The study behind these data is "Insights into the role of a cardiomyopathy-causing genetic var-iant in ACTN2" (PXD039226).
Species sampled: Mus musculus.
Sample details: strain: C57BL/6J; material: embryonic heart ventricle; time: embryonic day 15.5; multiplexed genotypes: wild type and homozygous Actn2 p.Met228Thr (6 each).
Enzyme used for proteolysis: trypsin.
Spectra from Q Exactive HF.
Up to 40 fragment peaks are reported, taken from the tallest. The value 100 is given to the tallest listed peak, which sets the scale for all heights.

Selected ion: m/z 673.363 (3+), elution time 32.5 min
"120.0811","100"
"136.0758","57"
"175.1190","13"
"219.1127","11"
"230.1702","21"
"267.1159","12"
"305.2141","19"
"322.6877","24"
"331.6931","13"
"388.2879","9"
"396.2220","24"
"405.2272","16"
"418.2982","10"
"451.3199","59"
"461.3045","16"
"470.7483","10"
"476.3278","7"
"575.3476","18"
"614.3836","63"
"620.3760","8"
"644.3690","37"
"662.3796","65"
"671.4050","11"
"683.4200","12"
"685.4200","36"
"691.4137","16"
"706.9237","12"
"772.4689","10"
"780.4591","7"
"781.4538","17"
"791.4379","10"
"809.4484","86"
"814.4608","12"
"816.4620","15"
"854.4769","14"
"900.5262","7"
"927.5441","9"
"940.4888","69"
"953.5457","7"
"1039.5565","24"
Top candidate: (tmtpro)-GVNSFMVYMAYK(tmtpro) (confident)
Elemental formula: C81[13C]14H146N16[15N]4O23S2
Backbone bonds with an ion: 10 of 11
Species: Mus musculus
Observed mass: 2017.067 Da
Explained peaks:
imm. F: 120.0811
imm. Y: 136.0758
intact tag: 305.2141
y1: 451.3199
b2: 461.3045
b3: 575.3476
y2: 614.3836
b4-H2O: 644.3690
b4: 662.3796
y3: 685.4200
a5: 781.4538
b5-H2O: 791.4379
b5: 809.4484
y4: 816.4620
b6: 940.4888
b7: 1039.5565